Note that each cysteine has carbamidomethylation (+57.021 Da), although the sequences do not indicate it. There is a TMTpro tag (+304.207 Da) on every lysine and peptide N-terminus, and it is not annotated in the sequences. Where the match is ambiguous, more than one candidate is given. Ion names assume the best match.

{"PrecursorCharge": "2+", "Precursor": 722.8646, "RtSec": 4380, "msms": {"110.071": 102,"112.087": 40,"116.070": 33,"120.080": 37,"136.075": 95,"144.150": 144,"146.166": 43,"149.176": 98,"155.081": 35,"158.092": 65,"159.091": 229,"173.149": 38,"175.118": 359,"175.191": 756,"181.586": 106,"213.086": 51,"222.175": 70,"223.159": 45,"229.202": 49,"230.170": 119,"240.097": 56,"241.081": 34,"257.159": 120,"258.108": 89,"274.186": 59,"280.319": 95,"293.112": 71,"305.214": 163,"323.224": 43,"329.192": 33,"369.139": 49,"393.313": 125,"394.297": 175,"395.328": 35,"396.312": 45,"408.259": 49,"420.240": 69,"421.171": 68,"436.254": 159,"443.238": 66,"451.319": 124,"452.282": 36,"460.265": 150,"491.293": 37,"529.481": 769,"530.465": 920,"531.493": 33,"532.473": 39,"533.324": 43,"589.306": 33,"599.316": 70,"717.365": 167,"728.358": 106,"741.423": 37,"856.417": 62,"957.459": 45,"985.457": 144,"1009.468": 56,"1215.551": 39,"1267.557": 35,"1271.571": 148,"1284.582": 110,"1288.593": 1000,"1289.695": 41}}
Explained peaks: 175.118 y1+ +R | 274.186 y2+ +V | 460.265 y3+ +W | 589.306 y4+ +E | 717.365 y5+ +Q | 1009.468 y7+ +YE | 436.254 b1+ +M | 599.316 b2+ +Y | 728.358 b3+ +E | 856.417 b4+ +Q | 985.457 b5+ +E | 158.092 y1-NH3+ | 257.159 y2-NH3+ | 443.238 y3-NH3+ | 408.259 a1+ | 957.459 a5+ | 421.171 internal YEQ | 112.087 Imm-R-NH3 | 136.075 Imm-Y | 159.091 Imm-W | 305.214 cleaved tag
Interpretation: MYEQEWVR, confident, 99%
Mods: only the fixed ones; Elemental formula: C59[13C]7H98N14[15N]2O18S; Error: +0.4 ppm; Matched intensity: 28%; Bonds covered: 7 of 7; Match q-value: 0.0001; Protein match: Coagulation factor V (F5, O88783); Location: 1779-1786

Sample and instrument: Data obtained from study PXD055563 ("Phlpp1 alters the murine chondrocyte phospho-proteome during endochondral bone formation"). The sample derives from Mus musculus. The sample: material: chondrocytes; extract: total protein (unenriched); fraction: 11. The protease used was trypsin. Acquisition was done on Orbitrap Fusion Lumos.